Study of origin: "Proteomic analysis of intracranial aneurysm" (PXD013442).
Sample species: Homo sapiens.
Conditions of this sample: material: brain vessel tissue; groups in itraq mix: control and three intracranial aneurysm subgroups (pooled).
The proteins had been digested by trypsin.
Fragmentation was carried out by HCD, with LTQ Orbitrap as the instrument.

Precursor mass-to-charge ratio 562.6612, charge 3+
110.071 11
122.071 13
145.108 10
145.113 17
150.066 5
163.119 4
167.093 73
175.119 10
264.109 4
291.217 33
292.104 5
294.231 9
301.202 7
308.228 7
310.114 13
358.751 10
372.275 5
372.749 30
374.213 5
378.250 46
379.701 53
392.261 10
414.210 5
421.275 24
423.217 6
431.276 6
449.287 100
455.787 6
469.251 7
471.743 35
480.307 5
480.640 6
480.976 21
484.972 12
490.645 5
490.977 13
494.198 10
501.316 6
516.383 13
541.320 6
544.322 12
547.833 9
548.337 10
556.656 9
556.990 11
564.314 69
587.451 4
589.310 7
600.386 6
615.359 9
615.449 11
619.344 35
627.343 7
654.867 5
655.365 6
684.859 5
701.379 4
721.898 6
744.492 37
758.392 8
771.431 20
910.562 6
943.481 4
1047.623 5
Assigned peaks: [(110.071, "imm(H)"), (291.217, "y_1"), (308.228, "b_3^2"), (310.114, "int H[Carbamidomethyl]D"), (372.275, "int K[iTRAQ4plex]V"), (372.749, "b_4^2"), (378.250, "y_2"), (379.701, "y_5^2"), (414.210, "y_6-H2O^2"), (421.275, "b_5^2"), (423.217, "y_6^2"), (431.276, "y_3-H2O"), (449.287, "y_3"), (455.787, "b_6-H2O^2"), (471.743, "y_7^2"), (501.316, "int K[iTRAQ4plex]VE"), (516.383, "b_2"), (556.656, "p-H2O^3"), (556.990, "p-NH3^3"), (564.314, "y_4"), (587.451, "a_3"), (615.449, "b_3"), (619.344, "b_8^2"), (654.867, "b_9^2"), (655.365, "b_9^2 isotope"), (721.898, "y_10^2"), (744.492, "b_4"), (758.392, "y_5"), (910.562, "b_6-H2O")]
Rank 1: [iTRAQ4plex]-VK[iTRAQ4plex]VEPSH[Carbamidomethyl]DASK[iTRAQ4plex] (prob. 90%)
Modified residues: an iTRAQ 4-plex tag on the N-terminus, an iTRAQ 4-plex tag on K2, carbamidomethylation on H7 and an iTRAQ 4-plex tag on K11; Molecular formula: C65[13C]9H124N19[15N]3O22; Calculated mass: 1684.9474 Da; Matched intensity: 62%; Bonds covered: 10 of 10; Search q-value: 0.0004; From protein: Filamin-A (FLNA, P21333); Residues: 864-874; Taxon: Homo sapiens; Neutral mass: 1684.962 Da; Stretches of unproven order: none